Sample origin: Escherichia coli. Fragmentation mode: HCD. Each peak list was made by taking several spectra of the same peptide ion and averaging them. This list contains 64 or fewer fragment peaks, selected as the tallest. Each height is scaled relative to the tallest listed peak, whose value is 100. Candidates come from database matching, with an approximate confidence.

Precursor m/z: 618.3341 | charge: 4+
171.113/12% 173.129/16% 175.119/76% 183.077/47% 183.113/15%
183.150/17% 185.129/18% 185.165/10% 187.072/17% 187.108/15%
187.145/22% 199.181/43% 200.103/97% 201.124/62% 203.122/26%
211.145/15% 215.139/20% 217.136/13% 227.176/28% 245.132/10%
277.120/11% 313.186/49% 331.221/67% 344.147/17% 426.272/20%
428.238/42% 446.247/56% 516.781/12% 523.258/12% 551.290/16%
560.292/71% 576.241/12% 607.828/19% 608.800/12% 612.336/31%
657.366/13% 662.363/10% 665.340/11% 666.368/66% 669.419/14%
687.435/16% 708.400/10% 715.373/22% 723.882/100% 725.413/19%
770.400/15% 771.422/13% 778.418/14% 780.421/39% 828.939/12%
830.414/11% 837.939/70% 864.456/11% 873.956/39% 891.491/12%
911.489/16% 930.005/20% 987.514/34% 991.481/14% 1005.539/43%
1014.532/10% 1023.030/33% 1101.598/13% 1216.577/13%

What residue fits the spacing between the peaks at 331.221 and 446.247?
The step is 115.026; asparagine (N) with deamidation has residue mass 115.027 and matches it.

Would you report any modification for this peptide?
Modified: yes (deamidation on N20).

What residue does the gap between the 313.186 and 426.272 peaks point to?
The gap amounts to 113.086; the matching residue is leucine or isoleucine (L/I) at residue mass 113.084.

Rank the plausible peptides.
AQLLADLADLDVLSTEDLKN[+0.9840]RR
ID confidence: very strong, 99%

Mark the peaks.
175.119 (y1 +R), 331.221 (y2 +R), 446.247 (y3 +N[+0.9840]), 516.781 (y8^2), 560.292 (y9^2 +S), 666.368 (y11^2 +VL), 723.882 (y12^2 +D), 780.421 (y13^2 +L), 837.939 (y14^2 +D), 930.005 (y16^2 +LA), 987.514 (y17^2 +D), 1023.030 (y18^2 +A), 200.103 (b2 +AQ), 313.186 (b3 +L), 426.272 (b4 +L), 612.336 (b6 +AD), 725.413 (b7 +L), 911.489 (b9 +AD), 428.238 (y3-H2O), 1014.532 (y8-H2O), 551.290 (y9-H2O^2), 607.828 (y10-H2O^2), 657.366 (y11-H2O^2), 715.373 (y12-NH3^2), 771.422 (y13-H2O^2), 828.939 (y14-H2O^2), 864.456 (y15-H2O^2), 183.077 (b2-NH3), 708.400 (b7-NH3), 173.129 (internal LS-CO), 183.113 (internal LS-H2O), 185.129 (internal LA), 187.072 (internal AD), 199.181 (internal LL-CO), 201.124 (internal LS), 227.176 (internal LL), 344.147 (internal DLD)

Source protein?
Acetyl-coenzyme A carboxylase carboxyl transferase subunit alpha (accA, P0ABD5), residues 288 to 309.

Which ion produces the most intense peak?
mz=723.882; ion=y12^2; description=the last 12 residues (DVLSTEDLKNRR), charge 2+